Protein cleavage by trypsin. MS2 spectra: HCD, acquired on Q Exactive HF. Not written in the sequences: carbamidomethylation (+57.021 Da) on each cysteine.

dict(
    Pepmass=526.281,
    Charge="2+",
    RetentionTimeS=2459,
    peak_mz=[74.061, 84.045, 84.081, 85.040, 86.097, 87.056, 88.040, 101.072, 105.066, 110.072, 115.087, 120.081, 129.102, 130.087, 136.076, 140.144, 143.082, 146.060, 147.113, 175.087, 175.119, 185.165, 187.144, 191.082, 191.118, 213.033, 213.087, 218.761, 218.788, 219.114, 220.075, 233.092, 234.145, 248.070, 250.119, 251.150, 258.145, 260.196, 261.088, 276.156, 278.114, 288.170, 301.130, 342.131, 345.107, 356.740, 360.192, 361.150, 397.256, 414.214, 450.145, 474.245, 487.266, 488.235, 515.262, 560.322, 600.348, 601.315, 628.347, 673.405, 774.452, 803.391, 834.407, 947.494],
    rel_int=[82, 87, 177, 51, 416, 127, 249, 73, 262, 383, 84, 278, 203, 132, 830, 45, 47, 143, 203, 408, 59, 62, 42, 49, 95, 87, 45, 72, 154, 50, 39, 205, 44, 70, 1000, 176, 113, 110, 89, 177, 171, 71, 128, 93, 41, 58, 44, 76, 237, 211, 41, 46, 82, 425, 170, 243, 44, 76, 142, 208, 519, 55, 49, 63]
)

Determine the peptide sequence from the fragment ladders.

The precursor appears at m/z 526.281 with charge 2+; its neutral mass is 1050.547 Da.

Starting from water plus a proton (19.018), the y series reads from the C-terminus:
y1 147.113: +128.095 = K
y2 260.196: +113.083 = L/I
y3 397.256: +137.060 = H
y4 560.322: +163.066 = Y
y5 673.405: +113.083 = L/I
y6 774.452: +101.047 = T
Final y -> MH+: 277.10 = tentatively N + Y, order unknown

Partial sequence: (277.10 Da)TLYHLK. Any L could be I.

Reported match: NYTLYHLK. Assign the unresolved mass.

NY weighs 277.106, for the gap of 277.10.
Whole peptide: calculated 1050.550 Da, measured 1050.547.

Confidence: firm
Peaks accounted for: Imm-T 74.061, Imm-K-17 84.081, Imm-L/I 86.097, a1 87.056, Imm-H 110.072, y1-18 129.102, y1-17 130.087, Imm-Y 136.076, y1 147.113, a2 250.119, HL internal 251.150, y2 260.196, b2-17 261.088, b2 278.114, YH internal 301.130, b3-18 361.150, y3 397.256, LYH internal 414.214, TLYH internal 515.262, y4 560.322, y5 673.405, y6 774.452